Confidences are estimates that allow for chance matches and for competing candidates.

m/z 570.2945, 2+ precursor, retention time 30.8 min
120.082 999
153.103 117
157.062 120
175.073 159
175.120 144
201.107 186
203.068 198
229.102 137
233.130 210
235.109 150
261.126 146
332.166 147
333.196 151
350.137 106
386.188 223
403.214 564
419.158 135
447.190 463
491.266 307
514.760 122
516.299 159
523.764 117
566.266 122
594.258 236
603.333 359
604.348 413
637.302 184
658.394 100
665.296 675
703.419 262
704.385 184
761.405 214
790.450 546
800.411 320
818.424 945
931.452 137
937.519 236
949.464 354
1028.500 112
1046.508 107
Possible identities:
- SDFSVIGTWK (99%)
PTMs: none | Formula: C53H78N12O16 | Theoretical neutral mass: 1138.5659 Da | Precursor error: +7.5 ppm | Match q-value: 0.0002 | Measured neutral mass: 1138.574 Da | Residues whose order the peaks leave open: S1-D2, G7-T8, W9-K10
Peak identities:
  120.082 F immonium
  175.073 a2
  203.068 b2
  333.196 y2
  350.137 b3
  419.158 b4-H2O
  491.266 y4
  604.348 y5
  703.419 y6
  790.450 y7
  937.519 y8

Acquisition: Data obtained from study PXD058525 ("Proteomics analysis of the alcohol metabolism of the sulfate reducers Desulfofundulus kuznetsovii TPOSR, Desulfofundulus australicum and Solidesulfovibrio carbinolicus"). Sample conditions: material: cells; genotype: wild type; treatment: electron donor: ethanol; dose: 20 mM; medium: sulfate basal medium with cobalt and vitamin B12; time: mid-exponential phase. Digest: trypsin. Acquisition details: instrument Orbitrap Exploris 480, fragmentation HCD.